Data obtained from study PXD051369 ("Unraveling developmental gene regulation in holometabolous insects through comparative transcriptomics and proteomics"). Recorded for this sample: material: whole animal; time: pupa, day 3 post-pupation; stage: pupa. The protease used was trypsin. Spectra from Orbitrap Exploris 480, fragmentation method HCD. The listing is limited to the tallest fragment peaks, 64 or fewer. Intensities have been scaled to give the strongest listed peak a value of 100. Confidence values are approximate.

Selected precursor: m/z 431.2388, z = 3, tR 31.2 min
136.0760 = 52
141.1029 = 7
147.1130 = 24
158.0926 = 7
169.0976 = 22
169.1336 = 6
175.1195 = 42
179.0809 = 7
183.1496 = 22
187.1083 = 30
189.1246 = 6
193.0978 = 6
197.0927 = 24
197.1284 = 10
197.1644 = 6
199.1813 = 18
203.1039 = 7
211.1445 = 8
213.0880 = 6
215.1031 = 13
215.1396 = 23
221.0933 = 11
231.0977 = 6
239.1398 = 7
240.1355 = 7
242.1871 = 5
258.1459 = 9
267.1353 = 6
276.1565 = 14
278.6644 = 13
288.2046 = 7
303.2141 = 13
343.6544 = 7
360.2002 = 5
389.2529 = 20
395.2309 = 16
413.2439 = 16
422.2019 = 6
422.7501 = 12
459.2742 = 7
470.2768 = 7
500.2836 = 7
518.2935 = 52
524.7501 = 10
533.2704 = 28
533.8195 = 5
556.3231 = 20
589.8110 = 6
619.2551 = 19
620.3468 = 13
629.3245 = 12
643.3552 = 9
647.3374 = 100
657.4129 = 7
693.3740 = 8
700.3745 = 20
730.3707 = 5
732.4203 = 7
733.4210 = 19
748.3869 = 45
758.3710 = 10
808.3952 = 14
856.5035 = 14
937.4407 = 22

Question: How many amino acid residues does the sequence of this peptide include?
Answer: Residues: 10.

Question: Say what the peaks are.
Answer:
y1: 175.1195
y2: 303.2141
y5: 693.3740
y6: 808.3952
y7: 937.4407
y8^2: 533.2704
y9^2: 589.8110
y1-NH3: 158.0926
y8-NH3^2: 524.7501
b3-H2O^2: 169.1336
a2: 199.1813

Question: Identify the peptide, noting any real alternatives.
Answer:
1. IIKEDNFEKR (99%)
Probably mixed in: YGSPVNAR/2 at m/z 432.22, with b2 221.0933, y3 360.2002, y5 556.3231, y6 643.3552, y7 700.3745